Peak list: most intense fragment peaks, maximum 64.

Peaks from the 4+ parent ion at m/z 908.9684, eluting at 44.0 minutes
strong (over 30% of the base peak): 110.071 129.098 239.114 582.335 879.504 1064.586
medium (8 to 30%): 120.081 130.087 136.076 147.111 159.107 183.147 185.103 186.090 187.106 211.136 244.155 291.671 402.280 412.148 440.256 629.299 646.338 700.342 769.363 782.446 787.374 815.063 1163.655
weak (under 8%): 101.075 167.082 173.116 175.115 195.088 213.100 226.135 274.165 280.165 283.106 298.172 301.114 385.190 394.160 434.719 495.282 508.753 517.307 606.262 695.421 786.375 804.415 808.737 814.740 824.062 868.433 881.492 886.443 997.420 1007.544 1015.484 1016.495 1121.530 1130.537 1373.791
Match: HTFSGVASVESSSGEAFHVGK(+57.02)TPIVGQPSIPGGPVR
Chance of being right: 20%
Competing matches: HTFSGVASVESSSGEAFH(+57.02)VGKTPIVGQPSIPGGPVR 10%; another sequence or form 70%
The fragments leave the site open.
Fragment assignments (top candidate): 110.071 -> imm(H) | 120.081 -> imm(F) | 187.106 -> internal SV | 239.114 -> b2 | 291.671 -> y6(2+) | 385.190 -> b8-H2O(2+) | 434.719 -> b9-H2O(2+) | 440.256 -> y9(2+) | 495.282 -> y10-H2O(2+) | 582.335 -> y6 | 629.299 -> b6 | 695.421 -> y7 | 700.342 -> b7 | 769.363 -> b8-H2O | 782.446 -> y8 | 786.375 -> b23(3+) | 787.374 -> b8 | 868.433 -> b9-H2O | 879.504 -> y9 | 886.443 -> b9 | 1015.484 -> b10 | 1016.495 -> b10 13C | 1064.586 -> y11 | 1121.530 -> b22-H2O(2+) | 1130.537 -> b22(2+) | 1163.655 -> y12 | 1373.791 -> y14

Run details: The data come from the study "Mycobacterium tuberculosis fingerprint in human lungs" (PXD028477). Species in the dataset: Homo sapiens and Mycobacterium tuberculosis H37Rv. Sample details: material: exhaled breath condensate; extract: total protein, trypsin digest. Protease used: trypsin. Mass spectrometer used: Q Exactive HF-X.